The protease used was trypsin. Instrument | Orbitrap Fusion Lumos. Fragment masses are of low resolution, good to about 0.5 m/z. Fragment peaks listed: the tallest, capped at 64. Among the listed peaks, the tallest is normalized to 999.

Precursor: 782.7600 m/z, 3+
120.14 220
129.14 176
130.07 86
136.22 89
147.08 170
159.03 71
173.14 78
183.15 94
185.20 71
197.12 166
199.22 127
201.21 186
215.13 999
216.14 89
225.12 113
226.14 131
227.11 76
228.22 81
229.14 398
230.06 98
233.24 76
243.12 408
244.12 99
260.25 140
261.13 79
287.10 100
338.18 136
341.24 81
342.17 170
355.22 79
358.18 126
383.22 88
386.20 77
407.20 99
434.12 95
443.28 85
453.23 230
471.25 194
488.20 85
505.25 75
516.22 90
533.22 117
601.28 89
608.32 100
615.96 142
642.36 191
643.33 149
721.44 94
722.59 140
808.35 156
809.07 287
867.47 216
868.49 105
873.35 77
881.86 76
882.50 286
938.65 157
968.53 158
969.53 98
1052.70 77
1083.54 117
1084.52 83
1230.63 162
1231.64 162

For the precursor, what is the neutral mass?
2345.258 Da [(m/z − 1.00728) × 3].

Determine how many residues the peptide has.
Peptide length = 21 residues.

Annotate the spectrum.
y1 at 147.08, y2 at 260.25, y6 at 642.36, y7 2+ at 386.20, y8 at 867.47, y9 at 968.53, y10 at 1083.54, y11 at 1230.63, y11 2+ at 615.96, y13 2+ at 722.59, y15 2+ at 808.35, y16 2+ at 881.86, y17 2+ at 938.65, y19 2+ at 1052.70, b2 at 243.12, b4 at 471.25, y1-H2O at 129.14, y3-H2O at 355.22, b2-H2O at 225.12, b3-H2O at 338.18, b4-H2O at 453.23, a2 at 215.13, imm F at 120.14, y8 13C at 868.49, y9 13C at 969.53, y10 13C at 1084.52

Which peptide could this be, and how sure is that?
EILDLFGDNVFDTPKPTALLK, 99%

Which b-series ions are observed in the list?
b2 and b4.

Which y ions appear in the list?
y1, y2, y6, y7, y8, y9, y10, y11, y13, y15, y16, y17 and y19.

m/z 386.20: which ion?
That peak, m/z 386.20, is y7 2+: the last 7 residues (KPTALLK), charge 2+.